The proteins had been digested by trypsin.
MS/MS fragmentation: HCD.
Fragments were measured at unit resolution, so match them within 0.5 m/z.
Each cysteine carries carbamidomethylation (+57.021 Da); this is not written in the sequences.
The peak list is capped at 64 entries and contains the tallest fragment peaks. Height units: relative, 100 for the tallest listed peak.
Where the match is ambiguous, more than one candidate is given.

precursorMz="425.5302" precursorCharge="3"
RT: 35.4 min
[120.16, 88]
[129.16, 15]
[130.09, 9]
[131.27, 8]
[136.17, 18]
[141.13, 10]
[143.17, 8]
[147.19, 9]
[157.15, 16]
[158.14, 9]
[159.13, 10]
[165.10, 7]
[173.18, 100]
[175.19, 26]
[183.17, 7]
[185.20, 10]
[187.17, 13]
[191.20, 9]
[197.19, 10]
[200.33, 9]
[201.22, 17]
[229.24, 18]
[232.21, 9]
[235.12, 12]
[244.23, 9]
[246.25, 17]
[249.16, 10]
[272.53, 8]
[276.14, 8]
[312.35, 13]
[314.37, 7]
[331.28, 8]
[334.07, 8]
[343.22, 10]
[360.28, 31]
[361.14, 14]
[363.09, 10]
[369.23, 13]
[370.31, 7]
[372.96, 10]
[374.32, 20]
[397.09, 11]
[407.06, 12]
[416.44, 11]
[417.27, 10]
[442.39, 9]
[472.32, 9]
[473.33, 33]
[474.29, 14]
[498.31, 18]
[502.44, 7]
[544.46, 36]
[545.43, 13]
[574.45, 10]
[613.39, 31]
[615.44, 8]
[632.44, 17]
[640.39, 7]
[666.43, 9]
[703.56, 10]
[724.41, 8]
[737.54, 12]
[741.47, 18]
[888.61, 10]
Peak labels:
175.19,y(1) +R
232.21,y(2) +G
369.23,y(3) +H
498.31,y(4) +E
613.39,y(5) +D
741.47,y(6) +Q
502.44,y(8)^2 +DF
201.22,b(2) +SI
157.15,y(1)-18
724.41,y(6)-17
183.17,b(2)-18
173.18,a(2)
244.23,a(3)
120.16,F immonium
Peptide: SIADFQDEHGR
Confidence in the match: very strong
Formula: C53H79N17O20; Calculated monoisotopic mass: 1273.5687 Da; Matched intensity: 38%; Taxon: Deinococcus radiodurans; Residues whose order the peaks leave open: S1-I2, D4-F5